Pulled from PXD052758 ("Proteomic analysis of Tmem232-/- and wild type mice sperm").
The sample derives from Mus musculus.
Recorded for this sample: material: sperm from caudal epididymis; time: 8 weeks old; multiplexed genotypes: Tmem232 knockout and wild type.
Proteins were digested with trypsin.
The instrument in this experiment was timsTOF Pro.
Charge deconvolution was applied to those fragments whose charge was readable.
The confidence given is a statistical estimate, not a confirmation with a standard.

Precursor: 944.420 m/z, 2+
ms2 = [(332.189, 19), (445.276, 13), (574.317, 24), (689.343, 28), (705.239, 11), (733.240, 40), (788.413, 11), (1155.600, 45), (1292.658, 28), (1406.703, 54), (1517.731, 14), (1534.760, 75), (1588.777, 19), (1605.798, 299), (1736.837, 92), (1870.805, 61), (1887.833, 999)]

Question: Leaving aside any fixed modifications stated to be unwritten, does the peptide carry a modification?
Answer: Yes, the peptide carries trioxidation on C1.

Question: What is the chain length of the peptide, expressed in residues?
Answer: The peptide has 17 residues.

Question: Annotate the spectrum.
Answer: 332.19: y3; 445.28: y4; 574.32: y5; 689.34: y6; 788.41: y7; 1155.60: y11; 1292.66: y12; 1406.70: y13; 1534.76: y14; 1605.80: y15; 1736.84: y16; 733.24: b6; 1517.73: y14-NH3; 1588.78: y15-NH3; 705.24: a6; 1887.83: precursor

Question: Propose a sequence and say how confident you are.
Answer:
1) C(+47.98)MAQNHPGVNVDELGQK (0.90)

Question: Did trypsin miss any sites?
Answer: No site was missed.

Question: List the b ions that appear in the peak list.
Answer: b6.

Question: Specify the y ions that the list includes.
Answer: y3, y4, y5, y6, y7, y11, y12, y13, y14, y15 and y16.

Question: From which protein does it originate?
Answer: Mucin-2 (Muc5b, E9Q5I3), residues 1615 to 1631.